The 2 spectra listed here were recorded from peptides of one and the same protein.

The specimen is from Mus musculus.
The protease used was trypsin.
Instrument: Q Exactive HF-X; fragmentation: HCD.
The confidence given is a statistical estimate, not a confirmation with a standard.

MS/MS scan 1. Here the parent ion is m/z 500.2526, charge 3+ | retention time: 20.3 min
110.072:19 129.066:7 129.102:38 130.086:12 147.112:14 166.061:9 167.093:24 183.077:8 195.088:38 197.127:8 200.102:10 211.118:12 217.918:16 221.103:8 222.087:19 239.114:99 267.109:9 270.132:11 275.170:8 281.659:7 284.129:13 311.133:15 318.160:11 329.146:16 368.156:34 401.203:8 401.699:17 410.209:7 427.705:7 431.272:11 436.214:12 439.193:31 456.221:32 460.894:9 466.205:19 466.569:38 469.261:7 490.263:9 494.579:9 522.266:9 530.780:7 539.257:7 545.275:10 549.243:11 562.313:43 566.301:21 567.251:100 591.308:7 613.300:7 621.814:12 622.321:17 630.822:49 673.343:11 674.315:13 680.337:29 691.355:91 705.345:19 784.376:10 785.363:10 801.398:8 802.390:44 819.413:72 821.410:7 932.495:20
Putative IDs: {"THEAQIQEMRQK": "firm, 99%"}
Interpreted peaks: 110.072: imm. H, 129.102: y(1)-H2O, 130.086: y(1)-NH3, 147.112: y(1), 200.102: internal-AQ, 211.118: a(2), 221.103: b(2)-H2O, 239.114: b(2), 267.109: internal-HE, 275.170: y(2), 281.659: y(4) 2+, 284.129: b(5) 2+, 311.133: internal-EAQ-H2O, 329.146: internal-EAQ, 368.156: b(3), 401.203: y(6)-H2O 2+, 401.699: y(6)-NH3 2+, 410.209: y(6) 2+, 431.272: y(3), 439.193: b(4), 466.205: internal-HEAQ, 466.569: y(11) 3+, 494.579: prec-NH3 3+, 522.266: y(8)-NH3 2+, 530.780: y(8) 2+, 539.257: a(5), 549.243: b(5)-H2O, 562.313: y(4), 566.301: y(9) 2+, 567.251: b(5), 621.814: y(10)-H2O 2+, 622.321: y(10)-H2O 2+ isotope, 630.822: y(10) 2+, 673.343: y(5)-H2O, 680.337: b(6), 691.355: y(5), 801.398: y(6)-H2O, 802.390: y(6)-NH3, 819.413: y(6), 932.495: y(7)

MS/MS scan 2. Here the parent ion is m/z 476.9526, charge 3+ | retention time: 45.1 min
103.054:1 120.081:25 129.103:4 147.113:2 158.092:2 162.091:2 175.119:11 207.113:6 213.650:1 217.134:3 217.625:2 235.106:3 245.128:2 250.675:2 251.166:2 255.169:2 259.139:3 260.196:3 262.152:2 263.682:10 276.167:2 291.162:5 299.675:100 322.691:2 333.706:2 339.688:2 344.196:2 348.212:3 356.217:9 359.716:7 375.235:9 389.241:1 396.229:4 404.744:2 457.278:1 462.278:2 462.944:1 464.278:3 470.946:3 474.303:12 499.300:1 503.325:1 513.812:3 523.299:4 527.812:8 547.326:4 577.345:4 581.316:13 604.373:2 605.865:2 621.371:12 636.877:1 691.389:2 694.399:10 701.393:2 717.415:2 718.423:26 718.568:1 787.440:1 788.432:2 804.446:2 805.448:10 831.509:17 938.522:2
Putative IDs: {"LRRGDLPFVVTR": "firm, 99%"}
Interpreted peaks: 120.081: imm. F, 158.092: y(1)-NH3, 175.119: y(1), 213.650: b(3) 2+, 217.134: internal-PF-CO, 245.128: internal-PF, 259.139: y(2)-NH3, 276.167: y(2), 291.162: b(5)-NH3 2+, 299.675: b(5) 2+, 344.196: internal-PFV, 356.217: b(6) 2+, 359.716: y(6) 2+, 375.235: y(3), 396.229: b(7)-NH3 2+, 404.744: b(7) 2+, 457.278: y(4)-NH3, 470.946: prec-H2O 3+, 474.303: y(4), 527.812: b(9) 2+, 577.345: b(10) 2+, 581.316: b(5)-NH3, 621.371: y(5), 694.399: b(6)-NH3, 701.393: y(6)-NH3, 718.423: y(6), 831.509: y(7), 938.522: b(8)-NH3

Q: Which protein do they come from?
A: Myosin-9 (Myh9, Q8VDD5).